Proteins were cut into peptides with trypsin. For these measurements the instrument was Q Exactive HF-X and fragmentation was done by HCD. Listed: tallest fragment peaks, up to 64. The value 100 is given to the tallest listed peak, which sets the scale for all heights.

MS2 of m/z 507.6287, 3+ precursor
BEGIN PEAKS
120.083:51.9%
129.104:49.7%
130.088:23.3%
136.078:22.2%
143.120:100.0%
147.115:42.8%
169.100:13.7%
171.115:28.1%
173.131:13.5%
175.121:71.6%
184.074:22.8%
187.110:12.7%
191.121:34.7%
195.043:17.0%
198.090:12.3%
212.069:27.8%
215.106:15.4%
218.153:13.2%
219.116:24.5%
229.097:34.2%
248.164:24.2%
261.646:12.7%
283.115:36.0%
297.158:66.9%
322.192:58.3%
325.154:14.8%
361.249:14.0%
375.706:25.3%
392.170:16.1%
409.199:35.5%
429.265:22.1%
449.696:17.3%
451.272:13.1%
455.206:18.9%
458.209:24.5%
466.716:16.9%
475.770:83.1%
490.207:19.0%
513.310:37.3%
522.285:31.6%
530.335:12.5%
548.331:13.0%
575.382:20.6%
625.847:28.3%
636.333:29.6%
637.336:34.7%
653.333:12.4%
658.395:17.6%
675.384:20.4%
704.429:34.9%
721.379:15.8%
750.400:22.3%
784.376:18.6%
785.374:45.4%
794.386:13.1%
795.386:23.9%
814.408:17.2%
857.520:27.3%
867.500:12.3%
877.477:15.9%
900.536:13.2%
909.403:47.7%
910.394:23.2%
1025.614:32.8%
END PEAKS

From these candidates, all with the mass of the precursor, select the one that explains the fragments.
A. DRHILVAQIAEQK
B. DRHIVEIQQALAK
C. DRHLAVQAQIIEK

(B)
The matched b and y ions number 4 for A, 8 for B and 5 for C.

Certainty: 99%
Peak identities: 129.104 -> y1-H2O | 130.088 -> y1-NH3 | 147.115 -> y1 | 218.153 -> y2 | 261.646 -> b4^2 | 375.706 -> b6^2 | 392.170 -> b3-NH3 | 409.199 -> b3 | 513.310 -> y5-NH3 | 522.285 -> b4 | 530.335 -> y5 | 548.331 -> y10-NH3^2 | 658.395 -> y6 | 750.400 -> b6 | 900.536 -> y8